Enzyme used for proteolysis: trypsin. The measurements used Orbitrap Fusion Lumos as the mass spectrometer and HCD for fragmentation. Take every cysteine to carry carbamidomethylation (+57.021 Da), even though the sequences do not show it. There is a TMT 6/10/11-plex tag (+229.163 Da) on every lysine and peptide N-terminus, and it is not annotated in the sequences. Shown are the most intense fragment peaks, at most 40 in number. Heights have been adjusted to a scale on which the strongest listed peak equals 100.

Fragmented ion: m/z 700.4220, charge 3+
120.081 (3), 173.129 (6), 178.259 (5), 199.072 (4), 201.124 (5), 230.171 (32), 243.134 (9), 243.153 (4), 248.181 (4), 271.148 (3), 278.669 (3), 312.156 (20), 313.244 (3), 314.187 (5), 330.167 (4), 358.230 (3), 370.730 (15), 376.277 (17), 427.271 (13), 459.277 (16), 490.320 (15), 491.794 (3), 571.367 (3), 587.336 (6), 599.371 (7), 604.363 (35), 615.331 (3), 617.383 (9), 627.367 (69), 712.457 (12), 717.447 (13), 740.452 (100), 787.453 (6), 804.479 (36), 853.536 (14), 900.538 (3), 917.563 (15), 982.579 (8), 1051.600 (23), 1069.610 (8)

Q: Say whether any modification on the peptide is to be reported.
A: The answer is no.

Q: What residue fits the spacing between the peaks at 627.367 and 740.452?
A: Measured gap 113.085 versus residue mass 113.084: a match to leucine or isoleucine (L/I).

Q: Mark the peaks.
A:
mz,ion
376.28,y1 +K
490.32,y2 +N
604.36,y3 +N
717.45,y4 +I
804.48,y5 +S
917.56,y6 +I
358.23,b2 +GA
459.28,b3 +T
627.37,b5 +PA
740.45,b6 +I
853.54,b7 +L
982.58,b8 +E
1069.61,b9 +S
587.34,y3-NH3
787.45,y5-NH3
900.54,y6-NH3
1051.60,b9-H2O
599.37,a5
712.46,a6
173.13,int. SL-CO
201.12,int. SL
243.13,int. LE
312.16,int. LES-H2O
330.17,int. LES
230.17,tag ion

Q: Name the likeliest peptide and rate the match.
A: GATPAILESLISINNK, firm, 99%

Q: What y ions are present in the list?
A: y1, y2, y3, y4, y5 and y6.

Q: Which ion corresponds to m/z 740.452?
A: The m/z 740.452 peak is b6, meaning the first 6 residues (GATPAI), charge 1+.

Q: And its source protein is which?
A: Serine/threonine-protein kinase mTOR (Mtor, A0A9J7F8T9), residues 1407 to 1422 (shared; other genes: 1).

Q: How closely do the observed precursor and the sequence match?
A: By calculation the m/z is 700.4207, which means an error of +1.8 ppm.